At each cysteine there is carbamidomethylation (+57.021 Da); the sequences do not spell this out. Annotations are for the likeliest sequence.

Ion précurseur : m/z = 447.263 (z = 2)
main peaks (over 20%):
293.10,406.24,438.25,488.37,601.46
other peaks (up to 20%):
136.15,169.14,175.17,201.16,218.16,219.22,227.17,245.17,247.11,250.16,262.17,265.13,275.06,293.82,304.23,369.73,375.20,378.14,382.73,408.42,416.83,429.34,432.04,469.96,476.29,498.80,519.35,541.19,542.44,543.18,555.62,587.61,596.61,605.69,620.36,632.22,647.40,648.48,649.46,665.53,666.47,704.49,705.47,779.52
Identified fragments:
175.17: y1
262.17: y2
375.20: y3
488.37: y4
601.46: y5
369.73: y6^2
293.10: b2
406.24: b3
519.35: b4
275.06: b2-18
265.13: a2
378.14: a3
438.25: prec-18^2
Peptide matches:
1. [Delta:H(2)C(2)]-EHILLSR	fairly high, 85%
PTMs: an acetaldehyde adduct on the N-terminus
Theoretical neutral mass: 892.5131 Da
Matched intensity: 74%
Backbone bonds with an ion: 6 of 6
Protein: Elongation factor Tu (tuf, A6QEK0)
Organism: Staphylococcus aureus
Order taken from the database: none

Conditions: The sample derives from Staphylococcus aureus subsp. aureus str. Newman. Sample conditions: strain: Newman; material: cells; medium: chemically defined medium without methionine; treatment: methionine addition after methionine deprivation; dose: 10 mM methionine. Protein cleavage by trypsin. Fragment masses are of low resolution, good to about 0.5 m/z.